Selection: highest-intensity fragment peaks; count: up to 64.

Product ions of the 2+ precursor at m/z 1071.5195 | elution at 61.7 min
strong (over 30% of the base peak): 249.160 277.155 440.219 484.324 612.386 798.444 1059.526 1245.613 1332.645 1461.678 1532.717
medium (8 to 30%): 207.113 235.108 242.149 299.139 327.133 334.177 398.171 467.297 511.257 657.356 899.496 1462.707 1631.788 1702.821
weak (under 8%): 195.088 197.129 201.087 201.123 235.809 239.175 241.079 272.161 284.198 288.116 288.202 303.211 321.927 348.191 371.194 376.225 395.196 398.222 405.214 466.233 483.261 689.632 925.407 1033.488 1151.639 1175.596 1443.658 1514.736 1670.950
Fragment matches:
y2 +LR 288.202
y4 +PV 484.324
y5 +Q 612.386
y7 +GE 798.444
y8 +T 899.496
y9 +C[Carbamidomethyl] 1059.526
y10 +W 1245.613
y11 +S 1332.645
y12 +E 1461.678
y13 +A 1532.717
y14 +V 1631.788
y15 +A 1702.821
b2 +LY 277.155
b3 +Y 440.219
b4 +A 511.257
y4-NH3 467.297
y12-H2O 1443.658
a2 249.160
a4 483.261
internal PV 197.129
internal AE 201.087
internal YA-CO 207.113
internal YA 235.108
internal AVA 242.149
internal YY-CO 299.139
internal YY 327.133
internal YAV 334.177
internal AVAE 371.194
internal YYA 398.171
internal YAVA 405.214
Peptide call: LYYAVAESWC[Carbamidomethyl]TGEQPVLR - 0.99
Formula: C97H144N24O29S
Matched intensity: 85%
Bonds covered: 13 of 17
Protein match: Uncharacterized protein (LMXM_36_5100, E9ATU4)
Stretches of unproven order: L1-Y2, G12-E13, P15-V16, L17-R18

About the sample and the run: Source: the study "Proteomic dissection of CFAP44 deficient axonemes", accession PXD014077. The analysed material came from Leishmania mexicana MHOM/GT/2001/U1103. Conditions of this sample: strain: MHOM/GT/2001/U1103 Cas9 T7; material: flagellar skeletons (axonemes) of promastigotes; genotype: parental (Cas9 T7); extract: detergent- and salt-insoluble flagellar skeleton fraction. For digestion, trypsin was used. How were the spectra acquired? On Q Exactive, using HCD.